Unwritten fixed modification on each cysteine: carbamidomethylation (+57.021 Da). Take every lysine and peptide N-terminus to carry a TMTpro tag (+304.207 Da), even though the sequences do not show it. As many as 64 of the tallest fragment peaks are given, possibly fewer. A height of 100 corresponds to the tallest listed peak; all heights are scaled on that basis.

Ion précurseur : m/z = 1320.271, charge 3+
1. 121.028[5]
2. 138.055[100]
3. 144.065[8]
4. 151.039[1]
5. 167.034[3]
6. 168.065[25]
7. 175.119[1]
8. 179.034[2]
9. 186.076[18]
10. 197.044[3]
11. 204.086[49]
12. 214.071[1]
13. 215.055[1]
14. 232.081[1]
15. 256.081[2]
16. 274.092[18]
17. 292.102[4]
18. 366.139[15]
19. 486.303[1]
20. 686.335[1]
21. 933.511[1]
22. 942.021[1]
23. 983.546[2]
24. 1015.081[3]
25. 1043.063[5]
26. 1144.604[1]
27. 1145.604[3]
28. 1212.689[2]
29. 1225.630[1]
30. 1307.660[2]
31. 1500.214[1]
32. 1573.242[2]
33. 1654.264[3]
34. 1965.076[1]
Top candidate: no reliable match
Precursor neutral mass: 3957.791 Da

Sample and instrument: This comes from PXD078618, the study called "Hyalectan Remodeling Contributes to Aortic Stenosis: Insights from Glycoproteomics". Sample origin: Homo sapiens. The sample: material: aortic valve leaflet; extract: guanidine HCl extract, glycopeptide enriched (HILIC-Z); multiplexed groups: control valve, noncalcified and calcified regions of diseased valve, pooled reference. The proteins had been digested by trypsin. Which instrument and fragmentation? Orbitrap Ascend and HCD.